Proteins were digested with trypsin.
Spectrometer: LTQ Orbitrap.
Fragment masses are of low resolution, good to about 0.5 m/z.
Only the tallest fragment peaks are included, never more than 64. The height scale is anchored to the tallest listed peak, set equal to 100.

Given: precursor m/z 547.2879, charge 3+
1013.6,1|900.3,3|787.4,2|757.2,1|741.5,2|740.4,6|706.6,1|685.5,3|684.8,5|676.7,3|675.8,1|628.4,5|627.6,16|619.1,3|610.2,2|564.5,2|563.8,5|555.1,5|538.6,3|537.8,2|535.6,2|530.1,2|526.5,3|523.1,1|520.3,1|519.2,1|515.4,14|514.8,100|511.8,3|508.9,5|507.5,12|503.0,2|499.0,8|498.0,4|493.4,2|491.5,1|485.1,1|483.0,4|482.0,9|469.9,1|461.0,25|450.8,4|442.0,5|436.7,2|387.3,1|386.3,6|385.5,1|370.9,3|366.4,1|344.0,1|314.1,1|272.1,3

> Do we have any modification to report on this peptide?
No, nothing to report.

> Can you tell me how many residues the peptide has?
A total of 14 residues.

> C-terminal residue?
Arginine (R).

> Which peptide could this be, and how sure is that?
DRNGTDQILLQNPR [99%]

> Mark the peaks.
m/z 370.9: y6++
m/z 450.8: b8++
m/z 507.5: b9++
m/z 514.8: y4
m/z 563.8: b10++
m/z 740.4: y6
m/z 741.5: y6 isotope
m/z 900.3: b8

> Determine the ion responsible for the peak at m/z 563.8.
The ion b10++ gives the peak at m/z 563.8; it corresponds to the first 10 residues (DRNGTDQILL), charge 2+.